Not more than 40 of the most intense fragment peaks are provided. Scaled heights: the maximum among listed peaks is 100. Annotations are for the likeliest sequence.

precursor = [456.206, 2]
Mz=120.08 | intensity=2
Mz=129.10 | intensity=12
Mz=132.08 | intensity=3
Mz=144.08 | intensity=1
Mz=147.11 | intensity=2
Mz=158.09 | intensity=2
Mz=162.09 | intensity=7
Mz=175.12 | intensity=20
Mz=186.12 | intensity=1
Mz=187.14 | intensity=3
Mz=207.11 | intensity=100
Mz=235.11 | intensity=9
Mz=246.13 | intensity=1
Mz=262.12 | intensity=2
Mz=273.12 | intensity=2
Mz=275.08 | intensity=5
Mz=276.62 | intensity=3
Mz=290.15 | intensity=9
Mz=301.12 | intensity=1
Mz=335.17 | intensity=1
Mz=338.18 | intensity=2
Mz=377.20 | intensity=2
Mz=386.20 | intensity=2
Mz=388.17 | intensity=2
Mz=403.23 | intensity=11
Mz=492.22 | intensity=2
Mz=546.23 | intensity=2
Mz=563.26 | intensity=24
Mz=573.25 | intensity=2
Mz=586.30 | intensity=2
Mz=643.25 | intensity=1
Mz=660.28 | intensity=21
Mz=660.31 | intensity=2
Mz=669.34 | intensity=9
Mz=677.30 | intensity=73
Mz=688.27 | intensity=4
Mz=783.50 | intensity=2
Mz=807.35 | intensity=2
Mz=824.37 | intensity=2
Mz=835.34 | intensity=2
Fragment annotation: 120.08 (Imm-F); 158.09 (y1-NH3); 175.12 (y1); 207.11 (a2); 235.11 (b2); 262.12 (internal-FN); 273.12 (y2-NH3); 275.08 (internal-NC(cam)); 290.15 (y2); 386.20 (y3-NH3); 388.17 (internal-NC(cam)L); 403.23 (y3); 546.23 (y4-NH3); 563.26 (y4); 660.28 (y5-NH3); 677.30 (y5); 807.35 (y6-NH3); 824.37 (y6)
Proposed peptides:
1) SFNC(cam)LDR - 99%
Modifications: carbamidomethylation on C4; Chemical formula: C37H58N12O13S; Theoretical neutral mass: 910.3967 Da; Explained intensity: 81%; Cleavages seen: 6 of 6; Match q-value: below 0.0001

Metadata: Organisms in this study: Sulfurospirillum multivorans and Sulfurospirillum cavolei NBRC 109482. Sample conditions: material: cells; extract: crude extract, short SDS gel cleanup. Proteolysis was carried out with trypsin. Spectra were acquired by HCD fragmentation; the instrument was Orbitrap Fusion.